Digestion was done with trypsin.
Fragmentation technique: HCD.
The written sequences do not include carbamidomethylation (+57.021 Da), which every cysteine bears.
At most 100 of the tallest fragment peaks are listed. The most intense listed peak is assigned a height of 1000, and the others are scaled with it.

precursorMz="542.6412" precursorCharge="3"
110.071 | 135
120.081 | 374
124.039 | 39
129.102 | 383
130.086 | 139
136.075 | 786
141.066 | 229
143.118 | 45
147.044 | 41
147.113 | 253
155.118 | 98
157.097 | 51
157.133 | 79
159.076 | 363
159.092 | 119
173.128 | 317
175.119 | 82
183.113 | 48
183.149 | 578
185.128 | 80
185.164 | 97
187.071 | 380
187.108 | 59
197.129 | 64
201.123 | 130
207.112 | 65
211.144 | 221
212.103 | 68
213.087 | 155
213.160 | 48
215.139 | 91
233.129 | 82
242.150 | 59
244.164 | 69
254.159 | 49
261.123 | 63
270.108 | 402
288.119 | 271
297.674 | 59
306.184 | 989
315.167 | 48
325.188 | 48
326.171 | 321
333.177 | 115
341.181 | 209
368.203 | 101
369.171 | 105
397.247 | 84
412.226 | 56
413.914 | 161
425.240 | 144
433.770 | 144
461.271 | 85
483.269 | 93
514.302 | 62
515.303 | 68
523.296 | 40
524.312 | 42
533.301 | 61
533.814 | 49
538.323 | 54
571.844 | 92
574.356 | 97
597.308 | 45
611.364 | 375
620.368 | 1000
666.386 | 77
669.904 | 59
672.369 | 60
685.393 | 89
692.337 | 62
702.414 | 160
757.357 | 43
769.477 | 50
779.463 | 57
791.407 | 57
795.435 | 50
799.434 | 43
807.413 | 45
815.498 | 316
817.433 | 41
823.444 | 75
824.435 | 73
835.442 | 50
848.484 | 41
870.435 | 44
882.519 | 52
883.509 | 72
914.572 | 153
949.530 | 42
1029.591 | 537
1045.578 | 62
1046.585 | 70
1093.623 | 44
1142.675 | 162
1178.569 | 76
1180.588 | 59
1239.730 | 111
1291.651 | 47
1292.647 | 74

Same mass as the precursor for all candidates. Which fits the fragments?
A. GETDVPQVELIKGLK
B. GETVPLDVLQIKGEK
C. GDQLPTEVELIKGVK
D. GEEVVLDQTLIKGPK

Answer: B
Per candidate, the matched b and y ions number 4 for A, 16 for B, 1 for C and 4 for D.

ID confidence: near certain, 99%
Annotation:
129.102 y(1)-H2O
130.086 y(1)-NH3
147.113 y(1)
159.076 a(2)
187.071 b(2)
270.108 b(3)-H2O
288.119 b(3)
315.167 y(3)-H2O
326.171 internal-PLD
333.177 y(3)
425.240 internal-VPLD
461.271 y(4)
515.303 y(9)^2
538.323 internal-PLDVL
571.844 y(10)^2
574.356 y(5)
611.364 y(11)-H2O^2
620.368 y(11)^2
666.386 internal-PLDVLQ
669.904 y(12)^2
685.393 y(6)-NH3
702.414 y(6)
815.498 y(7)
914.572 y(8)
1029.591 y(9)
1142.675 y(10)
1239.730 y(11)